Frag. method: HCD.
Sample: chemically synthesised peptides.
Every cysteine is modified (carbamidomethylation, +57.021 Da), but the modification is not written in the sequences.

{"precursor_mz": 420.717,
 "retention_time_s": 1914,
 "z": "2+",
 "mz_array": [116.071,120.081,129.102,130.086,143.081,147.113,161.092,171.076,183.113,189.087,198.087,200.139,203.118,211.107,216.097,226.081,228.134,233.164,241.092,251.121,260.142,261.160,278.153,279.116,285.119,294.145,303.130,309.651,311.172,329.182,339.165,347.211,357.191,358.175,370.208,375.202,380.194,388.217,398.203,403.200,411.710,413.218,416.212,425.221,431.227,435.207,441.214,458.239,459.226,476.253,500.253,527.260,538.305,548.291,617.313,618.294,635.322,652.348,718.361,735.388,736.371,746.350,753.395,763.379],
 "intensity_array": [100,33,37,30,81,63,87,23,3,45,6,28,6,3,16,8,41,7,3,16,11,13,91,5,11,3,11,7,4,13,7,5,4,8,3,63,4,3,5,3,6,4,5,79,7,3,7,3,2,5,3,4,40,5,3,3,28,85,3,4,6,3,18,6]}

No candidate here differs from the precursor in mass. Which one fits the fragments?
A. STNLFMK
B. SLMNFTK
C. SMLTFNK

Candidate A: STNLFMK.

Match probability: 99%
Peak annotations: 120.081 imm. F; 129.102 y1-18; 130.086 y1-17; 147.113 y1; 161.092 a2; 171.076 b2-18; 189.087 b2; 198.087 int(TN-18); 200.139 int(NL-28); 216.097 int(TN); 228.134 int(NL); 233.164 int(LF-28); 251.121 int(FM-28); 260.142 y2-18; 261.160 int(LF); 278.153 y2; 279.116 int(FM); 285.119 b3-18; 303.130 b3; 311.172 int(TNL-18); 329.182 int(TNL); 375.202 int(NLF); 388.217 a4; 398.203 b4-18; 411.710 precursor-18(2+); 416.212 b4; 425.221 y3; 476.253 int(TNLF); 538.305 y4; 635.322 y5-17; 652.348 y5; 735.388 y6-18; 736.371 y6-17; 753.395 y6